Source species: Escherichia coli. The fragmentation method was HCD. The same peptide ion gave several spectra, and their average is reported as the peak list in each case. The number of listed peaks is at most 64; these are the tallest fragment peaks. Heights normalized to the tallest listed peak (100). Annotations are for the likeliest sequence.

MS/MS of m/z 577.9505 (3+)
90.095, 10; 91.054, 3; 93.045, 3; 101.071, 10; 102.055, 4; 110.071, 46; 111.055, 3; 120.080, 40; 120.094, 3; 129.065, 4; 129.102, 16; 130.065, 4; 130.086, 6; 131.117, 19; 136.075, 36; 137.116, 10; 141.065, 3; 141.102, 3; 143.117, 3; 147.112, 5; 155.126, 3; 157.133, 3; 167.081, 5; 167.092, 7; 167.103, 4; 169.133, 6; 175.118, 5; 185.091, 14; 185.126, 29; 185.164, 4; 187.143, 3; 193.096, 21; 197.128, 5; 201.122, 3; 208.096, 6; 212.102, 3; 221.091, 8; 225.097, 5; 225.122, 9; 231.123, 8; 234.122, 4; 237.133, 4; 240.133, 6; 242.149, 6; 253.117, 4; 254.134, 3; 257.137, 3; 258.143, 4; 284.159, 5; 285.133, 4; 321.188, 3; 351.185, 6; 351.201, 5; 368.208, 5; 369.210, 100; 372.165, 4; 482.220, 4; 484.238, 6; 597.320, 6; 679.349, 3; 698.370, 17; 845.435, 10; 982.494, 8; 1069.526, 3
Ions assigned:
b2 242.149
b2-NH3 225.122
imm. Q 101.071
imm. H 110.071
imm. F 120.080
Candidates, best first:
* LQT[+42.0106]M[+15.9949]VSHFTIDPSR[+42.0106] (confidence 60%)